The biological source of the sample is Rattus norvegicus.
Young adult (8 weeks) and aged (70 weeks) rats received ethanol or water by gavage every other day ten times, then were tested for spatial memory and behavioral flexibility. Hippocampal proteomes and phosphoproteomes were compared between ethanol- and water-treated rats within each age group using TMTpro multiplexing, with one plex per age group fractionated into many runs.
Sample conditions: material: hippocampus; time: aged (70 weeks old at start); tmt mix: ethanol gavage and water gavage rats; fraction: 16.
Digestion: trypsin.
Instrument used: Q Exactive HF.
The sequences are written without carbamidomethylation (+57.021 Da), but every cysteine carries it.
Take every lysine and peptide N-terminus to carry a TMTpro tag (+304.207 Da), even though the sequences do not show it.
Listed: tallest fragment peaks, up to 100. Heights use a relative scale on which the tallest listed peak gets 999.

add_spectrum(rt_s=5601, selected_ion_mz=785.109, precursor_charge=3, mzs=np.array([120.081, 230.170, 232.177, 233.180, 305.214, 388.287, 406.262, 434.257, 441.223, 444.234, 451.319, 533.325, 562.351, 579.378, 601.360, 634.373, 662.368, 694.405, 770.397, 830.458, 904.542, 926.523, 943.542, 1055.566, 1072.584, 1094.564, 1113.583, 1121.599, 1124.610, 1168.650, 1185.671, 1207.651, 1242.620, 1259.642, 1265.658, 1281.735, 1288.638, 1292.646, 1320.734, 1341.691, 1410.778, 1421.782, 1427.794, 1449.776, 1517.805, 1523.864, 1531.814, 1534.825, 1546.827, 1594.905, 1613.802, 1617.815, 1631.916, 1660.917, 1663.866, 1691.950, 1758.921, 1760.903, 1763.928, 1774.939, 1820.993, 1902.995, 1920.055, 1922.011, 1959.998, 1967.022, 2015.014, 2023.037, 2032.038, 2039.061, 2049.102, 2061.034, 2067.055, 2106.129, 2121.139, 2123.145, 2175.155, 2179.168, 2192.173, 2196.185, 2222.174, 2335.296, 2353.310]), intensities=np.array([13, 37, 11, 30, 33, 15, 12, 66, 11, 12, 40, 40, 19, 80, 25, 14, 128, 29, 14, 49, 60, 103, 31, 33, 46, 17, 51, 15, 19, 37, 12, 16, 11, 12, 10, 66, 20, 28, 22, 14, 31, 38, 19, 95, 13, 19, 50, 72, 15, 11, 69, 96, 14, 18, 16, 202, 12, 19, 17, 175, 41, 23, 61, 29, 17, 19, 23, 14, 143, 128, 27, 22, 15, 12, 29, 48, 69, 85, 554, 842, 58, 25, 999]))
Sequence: EVEPALELLEPIDQK + a sodium ion in place of a proton (+21.982 Da) (site open), good, 90%
Observed mass: 2352.305 Da
Explained peaks:
2353.310: parent
1691.950: y12
1774.939: b13
662.368: b3
1449.776: b10
579.378: y2
434.257: b1
1281.735: y8
1920.055: y14
904.542: y5
830.458: b5
1072.584: b7
1820.993: y13
451.319: y1
533.325: b2
1421.782: a10
1168.650: y7
1055.566: y6
305.214: tag ion
1410.778: y9
943.542: b6
694.405: y3
1902.995: b14
1523.864: y10
562.351: y2-NH3
1546.827: b11
634.373: a3
1185.671: b8
406.262: a1
1594.905: y11